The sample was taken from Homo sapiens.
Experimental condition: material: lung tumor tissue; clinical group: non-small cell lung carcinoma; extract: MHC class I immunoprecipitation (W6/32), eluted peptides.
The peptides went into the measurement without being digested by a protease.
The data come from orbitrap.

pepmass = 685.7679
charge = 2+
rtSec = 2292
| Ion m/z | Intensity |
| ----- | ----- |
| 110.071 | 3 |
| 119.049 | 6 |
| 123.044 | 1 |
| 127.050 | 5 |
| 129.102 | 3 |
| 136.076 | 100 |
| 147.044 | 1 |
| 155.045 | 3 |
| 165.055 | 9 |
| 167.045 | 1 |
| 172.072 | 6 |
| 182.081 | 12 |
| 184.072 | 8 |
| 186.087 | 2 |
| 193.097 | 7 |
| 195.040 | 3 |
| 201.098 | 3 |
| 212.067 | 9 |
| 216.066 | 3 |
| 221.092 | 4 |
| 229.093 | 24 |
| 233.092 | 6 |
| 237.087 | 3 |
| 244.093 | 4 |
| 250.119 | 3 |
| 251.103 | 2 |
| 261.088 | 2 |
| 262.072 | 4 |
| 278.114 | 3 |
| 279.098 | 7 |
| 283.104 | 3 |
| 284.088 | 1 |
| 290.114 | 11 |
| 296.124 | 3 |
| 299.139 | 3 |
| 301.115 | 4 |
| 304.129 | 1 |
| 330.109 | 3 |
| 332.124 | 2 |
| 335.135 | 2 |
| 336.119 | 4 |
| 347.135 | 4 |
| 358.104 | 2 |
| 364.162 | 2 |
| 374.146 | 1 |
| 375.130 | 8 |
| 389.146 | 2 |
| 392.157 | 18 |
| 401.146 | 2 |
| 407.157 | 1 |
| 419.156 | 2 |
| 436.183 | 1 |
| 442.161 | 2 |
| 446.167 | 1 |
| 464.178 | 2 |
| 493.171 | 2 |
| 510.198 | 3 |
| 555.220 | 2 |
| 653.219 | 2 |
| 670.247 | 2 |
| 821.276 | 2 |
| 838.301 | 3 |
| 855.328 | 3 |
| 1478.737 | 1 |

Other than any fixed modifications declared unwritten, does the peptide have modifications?
No, there is none to report.

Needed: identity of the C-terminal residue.
Y, that is, tyrosine.

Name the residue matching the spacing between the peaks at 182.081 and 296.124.
It works out to 114.043, which fits asparagine (N) (residue mass 114.043).

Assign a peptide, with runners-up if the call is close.
NNYYDQGYGNY [confident]

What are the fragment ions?
y1 182.081, y2 296.124, b2 229.093, b3 392.157, b4 555.220, b5 670.247, b7 855.328, y2-H2O 278.114, y2-NH3 279.098, y3-H2O 335.135, y3-NH3 336.119, b2-NH3 212.067, b3-H2O 374.146, b3-NH3 375.130, b5-NH3 653.219, b7-NH3 838.301, a2 201.098, a3 364.162, internal-GN 172.072, internal-QG 186.087, internal-GY-CO 193.097, internal-GY 221.092, internal-DQ 244.093, internal-DQG 301.115, internal-YDQ 407.157, internal-YYD 442.161, internal-YDQG 464.178, imm(Y) 136.076